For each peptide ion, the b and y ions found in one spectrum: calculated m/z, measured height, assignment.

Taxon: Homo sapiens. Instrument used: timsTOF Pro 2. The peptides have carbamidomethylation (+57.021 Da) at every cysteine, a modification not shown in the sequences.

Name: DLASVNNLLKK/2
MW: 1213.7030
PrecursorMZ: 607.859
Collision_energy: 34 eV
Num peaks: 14
229.12 37 b2
275.21 34 y2
300.16 39 b3
387.19 94 b4
388.29 28 y3
501.38 22 y4
615.42 44 y5
714.34 26 b7
729.46 59 y6
827.43 27 b8
828.53 34 y7
915.56 54 y8
940.51 15 b9
986.60 100 y9

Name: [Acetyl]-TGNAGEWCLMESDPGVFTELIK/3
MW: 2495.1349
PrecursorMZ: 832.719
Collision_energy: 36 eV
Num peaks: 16
315.13 65 b3
386.17 62 b4
443.19 45 b5
502.29 99 y9^2+
603.37 40 y5
750.44 78 y6
758.31 100 b7
918.34 59 b8
1003.58 83 y9
1031.43 36 b9
1091.51 87 y19^2+
1118.61 37 y10
1148.53 75 y20^2+
1205.64 46 y11
1334.68 73 y12
1465.72 41 y13

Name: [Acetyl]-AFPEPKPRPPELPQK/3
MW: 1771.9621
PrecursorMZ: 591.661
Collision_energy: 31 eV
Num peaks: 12
261.12 86 b2
372.22 60 y3
487.22 45 b4
531.31 84 y9^2+
643.88 56 y11^2+
644.84 63 b11^2+
701.38 100 b12^2+
756.93 41 y13^2+
808.46 47 y7
830.46 27 y14^2+
1061.61 30 y9
1286.76 24 y11

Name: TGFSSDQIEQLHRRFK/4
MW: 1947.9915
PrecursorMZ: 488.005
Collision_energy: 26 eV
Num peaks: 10
306.14 37 b3
480.21 28 b5
557.32 60 y8^2+
595.24 29 b6
613.86 100 y9^2+
677.89 33 y10^2+
723.29 22 b7
735.40 33 y11^2+
822.43 32 y13^2+
965.42 3 b9

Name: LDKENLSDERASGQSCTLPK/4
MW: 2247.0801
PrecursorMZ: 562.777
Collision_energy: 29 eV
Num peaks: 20
244.17 51 y2
353.18 49 y6^2+
357.21 40 b3
357.25 5 y3
400.71 61 b7^2+
458.30 40 y4
600.30 100 b5
600.80 65 b10^2+
602.81 42 y11^2+
618.33 73 y5
667.33 91 y12^2+
705.36 51 y6
708.34 50 b13^2+
713.38 36 b6
724.84 83 y13^2+
768.36 67 y14^2+
833.42 12 y7
881.92 59 y16^2+
946.43 58 b17^2+
946.44 21 y17^2+

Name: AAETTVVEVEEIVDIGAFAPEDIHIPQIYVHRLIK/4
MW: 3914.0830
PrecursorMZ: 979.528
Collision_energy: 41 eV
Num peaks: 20
373.17 83 b4
474.22 77 b5
573.29 82 b6
672.36 27 b7
801.40 53 b8
873.01 64 y14^2+
900.47 41 b9
986.06 61 y16^2+
1021.58 72 y17^2+
1029.51 16 b10
1095.12 35 y18^2+
1130.63 100 y19^2+
1158.55 45 b11
1159.14 61 y20^2+
1215.69 55 y21^2+
1271.64 53 b12
1273.20 59 y22^2+
1322.73 57 y23^2+
1485.73 50 b14
1508.32 44 y26^2+

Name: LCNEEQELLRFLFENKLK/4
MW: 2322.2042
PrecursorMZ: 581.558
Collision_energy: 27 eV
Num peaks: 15
274.12 62 b2
389.73 80 y6^2+
502.33 57 y4
517.21 39 b4
631.38 25 y5
646.25 56 b5
654.40 100 y10^2+
710.94 62 y11^2+
716.85 62 b11^2+
775.46 29 y12^2+
778.45 48 y6
839.49 51 y13^2+
904.01 76 y14^2+
968.53 62 y15^2+
1025.55 46 y16^2+

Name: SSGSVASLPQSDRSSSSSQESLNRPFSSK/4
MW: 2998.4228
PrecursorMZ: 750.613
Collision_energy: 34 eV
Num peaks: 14
319.12 68 b4
418.19 56 b5
489.23 58 b6
565.30 42 y5
690.35 77 y12^2+
820.90 98 y15^2+
835.44 51 y7
942.46 100 y17^2+
948.53 51 y8
1026.46 32 b21^2+
1035.56 39 y9
1116.52 67 b12
1156.05 8 y21^2+
1164.60 38 y10